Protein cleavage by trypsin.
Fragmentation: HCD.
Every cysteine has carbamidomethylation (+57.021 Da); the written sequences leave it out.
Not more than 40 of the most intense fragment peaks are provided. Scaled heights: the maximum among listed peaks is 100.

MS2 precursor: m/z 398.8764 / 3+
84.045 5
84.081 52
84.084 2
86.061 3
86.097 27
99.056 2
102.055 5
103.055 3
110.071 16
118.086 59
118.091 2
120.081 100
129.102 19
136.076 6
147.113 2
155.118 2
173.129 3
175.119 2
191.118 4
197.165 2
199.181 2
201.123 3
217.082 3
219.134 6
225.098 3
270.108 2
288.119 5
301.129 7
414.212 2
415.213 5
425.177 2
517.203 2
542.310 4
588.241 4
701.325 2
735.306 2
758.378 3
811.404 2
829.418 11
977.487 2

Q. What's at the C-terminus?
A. The residue is valine (V).

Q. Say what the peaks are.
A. y1 +V 118.086, y2 +T 219.134, b4 542.310, b6 +SE 758.378, b7 +A 829.418, b7^2+ 415.213, y2-H2O 201.123, b7-H2O 811.404, SE internal 217.082, HS internal 225.098, SEA-H2O internal 270.108, SEA internal 288.119, YH internal 301.129, LYH internal 414.212, HSEA internal 425.177, YHSE internal 517.203, imm E-H2O 84.045, imm K-NH3 84.081, imm L/I 86.097, imm E 102.055, imm H 110.071, imm F 120.081, imm Y 136.076

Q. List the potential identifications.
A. KLYHSEAFTV [high, 99%]

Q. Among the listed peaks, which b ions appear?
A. b4, b6 and b7.

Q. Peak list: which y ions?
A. y1 and y2.